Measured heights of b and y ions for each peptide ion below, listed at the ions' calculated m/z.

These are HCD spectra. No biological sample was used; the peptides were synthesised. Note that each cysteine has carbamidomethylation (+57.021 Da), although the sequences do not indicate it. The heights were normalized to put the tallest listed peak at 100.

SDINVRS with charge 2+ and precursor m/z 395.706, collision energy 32
> 203.0663 (22) b2
> 262.1510 (9) y2
> 361.2194 (19) y3
> 475.2623 (100) y4
> 588.3464 (77) y5
> 685.3628 (2) b6
> 703.3734 (18) y6

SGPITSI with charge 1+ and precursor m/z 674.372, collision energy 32
> 132.1019 (3) y1
> 145.0608 (2) b2
> 219.1339 (5) y2
> 242.1135 (100) b3
> 320.1816 (15) y3
> 355.1976 (32) b4
> 456.2453 (27) b5
> 530.3184 (23) y5
> 543.2773 (10) b6
> 587.3399 (1) y6

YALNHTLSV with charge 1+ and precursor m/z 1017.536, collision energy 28
> 462.2347 (8) b4
> 556.3090 (47) y5
> 599.2936 (65) b5
> 670.3519 (16) y6
> 700.3413 (100) b6
> 783.4359 (9) y7
> 813.4254 (73) b7
> 900.4574 (53) b8